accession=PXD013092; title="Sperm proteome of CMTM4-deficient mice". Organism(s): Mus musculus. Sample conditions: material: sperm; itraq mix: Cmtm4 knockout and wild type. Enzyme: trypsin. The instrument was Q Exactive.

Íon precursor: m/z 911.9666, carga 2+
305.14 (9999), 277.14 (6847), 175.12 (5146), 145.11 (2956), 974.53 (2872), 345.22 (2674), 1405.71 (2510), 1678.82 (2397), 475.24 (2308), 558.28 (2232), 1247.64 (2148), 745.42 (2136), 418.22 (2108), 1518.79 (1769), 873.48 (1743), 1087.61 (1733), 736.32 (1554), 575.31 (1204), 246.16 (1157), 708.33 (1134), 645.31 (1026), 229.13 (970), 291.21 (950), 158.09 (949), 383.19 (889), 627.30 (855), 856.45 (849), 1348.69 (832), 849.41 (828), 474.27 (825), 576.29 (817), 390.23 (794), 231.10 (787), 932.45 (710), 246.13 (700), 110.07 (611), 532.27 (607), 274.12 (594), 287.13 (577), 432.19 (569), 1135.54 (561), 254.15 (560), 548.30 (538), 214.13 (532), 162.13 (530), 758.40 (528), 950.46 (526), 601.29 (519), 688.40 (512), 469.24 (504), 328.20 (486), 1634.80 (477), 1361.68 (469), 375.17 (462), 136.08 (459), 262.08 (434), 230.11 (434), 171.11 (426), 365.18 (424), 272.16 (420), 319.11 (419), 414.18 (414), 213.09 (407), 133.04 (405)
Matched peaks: [(175.12, "y1"), (246.16, "y2"), (345.22, "y3"), (474.27, "y4"), (575.31, "y5"), (688.40, "y6"), (745.42, "y7"), (873.48, "y8"), (974.53, "y9"), (1087.61, "y10"), (1247.64, "y11"), (1348.69, "y12"), (1405.71, "y13"), (1518.79, "y14"), (305.14, "b1"), (418.22, "b2"), (475.24, "b3"), (576.29, "b4"), (736.32, "b5"), (849.41, "b6"), (950.46, "b7"), (1135.54, "b9"), (158.09, "y1-NH3"), (229.13, "y2-NH3"), (328.20, "y3-NH3"), (856.45, "y8-NH3"), (558.28, "b4-H2O"), (932.45, "b7-H2O"), (277.14, "a1"), (390.23, "a2"), (548.30, "a4"), (708.33, "a5"), (171.11, "int. LG"), (213.09, "int. TE-H2O"), (230.11, "int. TQ"), (231.10, "int. TE"), (246.13, "int. C[Carbamidomethyl]L-CO"), (254.15, "int. LGT-H2O"), (262.08, "int. TC[Carbamidomethyl]"), (272.16, "int. LGT"), (274.12, "int. C[Carbamidomethyl]L"), (287.13, "int. TQG"), (319.11, "int. GTC[Carbamidomethyl]"), (375.17, "int. TC[Carbamidomethyl]L"), (432.19, "int. LGTC[Carbamidomethyl]"), (133.04, "imm. C(cam)"), (145.11, "tag ion")]
Sequences that fit:
- [iTRAQ4plex]-C[Carbamidomethyl]LGTC[Carbamidomethyl]LTQGLTEVAR, probability 99%
Chemical formula: C72[13C]3H131N22[15N]O25S2; Monoisotopic mass: 1821.9199 Da; Precursor mass error: -0.7 ppm; Matched intensity: 85%; Backbone bonds with an ion: 14 of 14; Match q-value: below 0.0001; Protein match: DPY30 domain-containing protein 1 (Dydc1, Q9D9T0); Taxon: Mus musculus